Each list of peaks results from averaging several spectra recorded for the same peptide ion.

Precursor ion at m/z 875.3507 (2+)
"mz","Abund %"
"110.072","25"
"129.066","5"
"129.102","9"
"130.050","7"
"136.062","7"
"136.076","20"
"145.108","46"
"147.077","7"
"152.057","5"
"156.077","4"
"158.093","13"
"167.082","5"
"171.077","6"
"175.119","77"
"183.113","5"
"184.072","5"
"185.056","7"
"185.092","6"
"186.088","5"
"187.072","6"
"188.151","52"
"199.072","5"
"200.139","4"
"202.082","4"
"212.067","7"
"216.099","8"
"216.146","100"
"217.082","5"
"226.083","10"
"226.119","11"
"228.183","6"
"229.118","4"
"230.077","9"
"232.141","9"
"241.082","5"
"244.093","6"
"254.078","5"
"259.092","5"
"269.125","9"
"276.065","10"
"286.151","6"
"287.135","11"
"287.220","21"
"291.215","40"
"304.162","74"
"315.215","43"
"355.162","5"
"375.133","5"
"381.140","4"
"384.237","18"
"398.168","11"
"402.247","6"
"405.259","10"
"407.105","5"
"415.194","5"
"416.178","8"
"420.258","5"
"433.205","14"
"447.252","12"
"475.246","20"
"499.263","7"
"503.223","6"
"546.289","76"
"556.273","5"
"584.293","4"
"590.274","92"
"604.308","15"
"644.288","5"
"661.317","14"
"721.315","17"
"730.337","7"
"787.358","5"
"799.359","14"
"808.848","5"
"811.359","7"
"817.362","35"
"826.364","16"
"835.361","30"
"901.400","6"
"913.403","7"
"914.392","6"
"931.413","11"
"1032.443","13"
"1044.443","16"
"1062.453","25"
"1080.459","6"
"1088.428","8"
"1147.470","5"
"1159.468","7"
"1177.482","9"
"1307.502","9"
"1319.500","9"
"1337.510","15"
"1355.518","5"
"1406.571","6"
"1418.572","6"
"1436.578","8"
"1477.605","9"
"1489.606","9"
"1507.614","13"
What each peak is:
175.119  y1
304.162  y2
433.205  y3
546.289  y4
661.317  y5
216.146  b1
315.215  b2
475.246  b3
590.274  b4
721.315  b5
835.361  b6
158.093  y1-NH3
286.151  y2-H2O
287.135  y2-NH3
415.194  y3-H2O
416.178  y3-NH3
644.288  y5-NH3
730.337  y6-H3PO4
931.413  y8-H3PO4
1062.453  y9-H3PO4
1177.482  y10-H3PO4
1337.510  y11-H3PO4
1436.578  y12-H3PO4
1477.605  b12-H3PO4
188.151  a1
287.220  a2
447.252  a3
826.364  precursor-H3PO4 2+
184.072  int NS-H2O
202.082  int NS
229.118  int DI
241.082  int EE-H2O
259.092  int EE
276.065  int C[+57.0215]D
375.133  int VC[+57.0215]D
407.105  int C[+57.0215]DM
145.108  whole tag
Peptide candidates:
- [+144.1021]-AVC[+57.0215]DMNSS[+79.9663]DIEER, 85%
- [+144.1021]-AVC[+57.0215]DMNS[+79.9663]SDIEER, 10%
Modifications: an iTRAQ 4-plex tag on the N-terminus, carbamidomethylation on C3 and phosphorylation on S8
Chemical formula: C62[13C]3H109N19[15N]O30PS2
Calculated monoisotopic mass: 1748.6869 Da
Matched intensity: 61%
Bonds covered: 11 of 12
Stretches of unproven order: S7-S8

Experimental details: Sample: Plasmodium falciparum. Fragmentation used: HCD.